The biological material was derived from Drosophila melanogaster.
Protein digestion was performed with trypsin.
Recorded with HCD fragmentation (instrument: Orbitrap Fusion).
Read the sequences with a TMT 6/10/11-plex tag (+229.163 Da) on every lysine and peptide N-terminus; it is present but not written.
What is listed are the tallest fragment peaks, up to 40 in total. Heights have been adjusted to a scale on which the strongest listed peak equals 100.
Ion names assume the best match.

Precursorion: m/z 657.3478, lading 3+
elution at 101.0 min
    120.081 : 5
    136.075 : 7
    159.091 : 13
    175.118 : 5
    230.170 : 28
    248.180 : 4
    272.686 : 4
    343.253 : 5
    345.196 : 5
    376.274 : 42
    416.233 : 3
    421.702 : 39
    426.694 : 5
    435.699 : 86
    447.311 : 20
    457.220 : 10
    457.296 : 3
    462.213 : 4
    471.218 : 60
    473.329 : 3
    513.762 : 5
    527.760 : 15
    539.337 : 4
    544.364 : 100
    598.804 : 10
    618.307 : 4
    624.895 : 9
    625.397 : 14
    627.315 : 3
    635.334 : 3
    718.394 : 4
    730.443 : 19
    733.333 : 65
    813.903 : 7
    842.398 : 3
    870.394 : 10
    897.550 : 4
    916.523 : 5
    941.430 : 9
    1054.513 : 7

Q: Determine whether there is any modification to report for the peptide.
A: No reportable modification.

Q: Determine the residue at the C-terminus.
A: Lysine [K].

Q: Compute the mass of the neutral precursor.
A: By the relation M = (m/z − 1.00728) × 3, M is 1969.022 Da.

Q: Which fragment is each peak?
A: 376.27 (y1 +K), 447.31 (y2 +A), 544.36 (y3 +P), 272.69 (y3^2+), 730.44 (y4 +W), 916.52 (y5 +W), 345.20 (b1 +D), 618.31 (b3 +WS), 733.33 (b4 +D), 870.39 (b5 +H), 435.70 (b5^2+), 941.43 (b6 +A), 471.22 (b6^2+), 1054.51 (b7 +L), 527.76 (b7^2+), 426.69 (b5-H2O^2+), 462.21 (b6-H2O^2+), 842.40 (a5), 159.09 (imm W), 230.17 (tag ion)

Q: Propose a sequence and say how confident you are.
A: DWSDHALWWPAK
Reliability: confident

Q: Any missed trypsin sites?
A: No.

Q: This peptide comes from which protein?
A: Unc-112-related protein (Fit1, Q9VZI3), residues 47 to 58.

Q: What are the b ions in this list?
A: b1, b3, b4, b5, b6 and b7.